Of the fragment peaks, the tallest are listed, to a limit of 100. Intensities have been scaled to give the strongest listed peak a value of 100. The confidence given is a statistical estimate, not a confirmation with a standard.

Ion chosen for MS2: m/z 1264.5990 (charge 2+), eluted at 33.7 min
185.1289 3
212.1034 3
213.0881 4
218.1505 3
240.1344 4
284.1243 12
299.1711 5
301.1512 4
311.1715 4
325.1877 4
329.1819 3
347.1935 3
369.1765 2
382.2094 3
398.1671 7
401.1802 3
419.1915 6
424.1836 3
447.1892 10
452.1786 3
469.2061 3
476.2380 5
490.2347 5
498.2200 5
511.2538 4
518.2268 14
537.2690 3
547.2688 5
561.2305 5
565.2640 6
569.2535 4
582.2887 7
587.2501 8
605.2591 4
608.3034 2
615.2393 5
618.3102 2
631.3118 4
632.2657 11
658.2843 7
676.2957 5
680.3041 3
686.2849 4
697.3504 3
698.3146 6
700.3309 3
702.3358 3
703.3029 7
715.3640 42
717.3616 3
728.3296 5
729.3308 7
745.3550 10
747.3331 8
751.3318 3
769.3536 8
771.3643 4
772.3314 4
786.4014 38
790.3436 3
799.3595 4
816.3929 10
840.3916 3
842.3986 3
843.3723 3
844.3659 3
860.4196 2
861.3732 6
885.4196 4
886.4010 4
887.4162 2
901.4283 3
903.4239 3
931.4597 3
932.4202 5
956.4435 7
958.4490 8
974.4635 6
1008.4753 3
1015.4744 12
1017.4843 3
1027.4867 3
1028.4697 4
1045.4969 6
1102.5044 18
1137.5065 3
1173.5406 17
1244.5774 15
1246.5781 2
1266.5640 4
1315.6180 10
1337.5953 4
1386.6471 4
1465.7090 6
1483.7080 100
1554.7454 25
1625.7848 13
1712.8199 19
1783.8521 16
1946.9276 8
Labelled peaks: 218.15: y2, 347.19: y3, 476.24: y4, 547.27: y5, 618.31: y6, 715.36: y7, 786.40: y8, 901.43: y9, 958.45: y10, 1015.47: y11, 1102.50: y12, 1173.54: y13, 1244.58: y14, 1315.62: y15, 1386.65: y16, 1483.71: y17, 1554.75: y18, 1625.78: y19, 1712.82: y20, 1783.85: y21, 1946.93: y22, 185.13: b2, 299.17: b3, 511.25: b5, 582.29: b6, 745.36: b7, 816.39: b8, 903.42: b9, 974.46: b10, 1045.50: b11, 329.18: y3-H2O, 697.35: y7-H2O, 1465.71: y17-H2O, 565.26: b6-NH3, 728.33: b7-NH3, 799.36: b8-NH3, 885.42: b9-H2O, 886.40: b9-NH3, 956.44: b10-H2O, 1027.49: b11-H2O, 1028.47: b11-NH3, 717.36: a7, 212.10: int(NP), 213.09: int(PD), 240.13: int(AAP), 284.12: int(PDA), 301.15: int(ASAA), 311.17: int(AAPA), 369.18: int(PAAE), 382.21: int(PAAAA), 398.17: int(ANPD), 447.19: int(PDAY), 498.22: int(PAAEE), 518.23: int(PDAYA), 605.26: int(PDAYAS)
Top candidate: IANPDAYASAAPAAAASGGDAPAAEEAK
P(correct): 0.99
PTMs: none | Precursor mass error: +0.3 ppm | Share of listed intensity explained: 74% | Backbone bonds with an ion: 24 of 27 | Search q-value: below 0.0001 | Protein match: 60S acidic ribosomal protein P0 (FUG_LOCUS477282, A0A4U9EUQ8) | Protein positions: 266-293 | Organism: Gibberella zeae | Measured neutral mass: 2527.183 Da

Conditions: Sample origin: Fusarium graminearum. Experimental condition: extract: stress granule-enriched fraction. For digestion, trypsin was used. The experiment used Q Exactive as its mass spectrometer.